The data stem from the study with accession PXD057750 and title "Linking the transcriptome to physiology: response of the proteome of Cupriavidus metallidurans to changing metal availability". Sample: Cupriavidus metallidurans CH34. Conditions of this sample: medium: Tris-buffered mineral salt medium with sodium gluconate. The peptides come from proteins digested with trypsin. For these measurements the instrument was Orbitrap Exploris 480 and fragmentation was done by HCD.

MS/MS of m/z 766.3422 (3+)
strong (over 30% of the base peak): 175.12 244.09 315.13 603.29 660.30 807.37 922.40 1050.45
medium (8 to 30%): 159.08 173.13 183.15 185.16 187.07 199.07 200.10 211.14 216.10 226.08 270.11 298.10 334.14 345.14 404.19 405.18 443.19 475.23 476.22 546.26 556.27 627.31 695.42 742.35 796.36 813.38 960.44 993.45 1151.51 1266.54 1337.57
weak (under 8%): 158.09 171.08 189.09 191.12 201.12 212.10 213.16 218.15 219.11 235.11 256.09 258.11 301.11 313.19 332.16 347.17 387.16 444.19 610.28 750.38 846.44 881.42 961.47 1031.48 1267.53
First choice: NEAQIADAFADTGADFGGAAGGDR
Probability correct: 99%
Other candidates: none
Mods: none
Monoisotopic mass: 2295.9992 Da
Precursor mass error: +2.4 ppm
Cleavages seen: 20 of 23
From protein: Peptidase M16-like protein (Probable peptidase signal peptide protein) (Rmet_0283, Q1LRQ7)
Position in protein: 103-126
Organism: Cupriavidus metallidurans
Ion assignments: 158.09 [y1-NH3] | 159.08 [int. TG] | 175.12 [y1] | 187.07 [int. AD] | 191.12 [int. AF-CO] | 200.10 [int. AQ] | 216.10 [a2] | 219.11 [int. AF] | 226.08 [b2-H2O] | 244.09 [b2] | 258.11 [int. ADA] | 298.10 [b3-NH3] | 301.11 [int. AGGD] | 313.19 [int. AQI] | 315.13 [b3] | 334.14 [int. DAF] | 345.14 [int. ADTG] | 347.17 [y3] | 387.16 [y4-NH3] | 404.19 [y4] | 443.19 [b4] | 475.23 [y5] | 546.26 [y6] | 556.27 [b5] | 603.29 [y7] | 610.28 [b6-NH3] | 627.31 [b6] | 660.30 [y8] | 807.37 [y9] | 813.38 [b8] | 922.40 [y10] | 960.44 [b9] | 993.45 [y11] | 1031.48 [b10] | 1050.45 [y12] | 1151.51 [y13] | 1266.54 [y14] | 1337.57 [y15]